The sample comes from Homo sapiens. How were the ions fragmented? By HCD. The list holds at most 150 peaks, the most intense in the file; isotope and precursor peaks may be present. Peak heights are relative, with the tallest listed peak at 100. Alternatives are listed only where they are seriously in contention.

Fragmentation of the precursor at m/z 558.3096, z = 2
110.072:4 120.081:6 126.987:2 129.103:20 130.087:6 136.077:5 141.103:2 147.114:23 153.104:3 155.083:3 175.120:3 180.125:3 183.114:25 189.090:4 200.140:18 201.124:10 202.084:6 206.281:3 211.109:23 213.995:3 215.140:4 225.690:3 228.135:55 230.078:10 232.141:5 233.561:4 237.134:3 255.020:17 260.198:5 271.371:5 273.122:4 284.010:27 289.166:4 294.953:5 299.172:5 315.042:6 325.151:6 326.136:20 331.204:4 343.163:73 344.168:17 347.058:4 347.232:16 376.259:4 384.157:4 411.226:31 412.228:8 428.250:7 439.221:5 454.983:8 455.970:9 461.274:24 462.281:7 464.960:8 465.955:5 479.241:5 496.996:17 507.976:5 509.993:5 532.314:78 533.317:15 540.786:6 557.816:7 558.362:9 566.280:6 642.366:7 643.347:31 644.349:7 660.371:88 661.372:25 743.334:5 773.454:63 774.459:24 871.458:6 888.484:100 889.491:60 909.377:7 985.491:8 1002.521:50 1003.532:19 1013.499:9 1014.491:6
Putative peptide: LNDLQANSLK, very high
Mods: none
Chemical formula: C47H82N14O17
Mass error: +5.7 ppm
Matched intensity: 75%
Cleavages seen: 9 of 9
Protein match: Regulator of G-protein signaling 1 (RGS1, Q08116)
Residues: 200-209
Neutral mass: 1114.605 Da
Order not fixed by the main ion series: none
Fragment assignments: 888.48 y8; 660.37 y6; 532.31 y5; 343.16 b3; 773.45 y7; 889.49 y8+i; 228.14 b2; 1002.52 y9; 643.35 y6-NH3; 183.11 int SL-H2O; 661.37 y6+i; 461.27 y4; 774.46 y7+i; 147.11 y1; 211.11 b2-NH3; 129.10 y1-H2O; 326.14 b3-NH3; 1003.53 y9+i; 200.14 a2; 344.17 b3+i; 347.23 y3; 533.32 y5+i; 230.08 int ND; 201.12 int SL; 644.35 y6-NH3+i; 642.37 y6-H2O; 462.28 y4+i; 325.15 b3-H2O; 871.46 y8-NH3; 130.09 y1-NH3; 202.08 int NS; 260.20 y2; 439.22 b4-NH3; 273.12 int ANS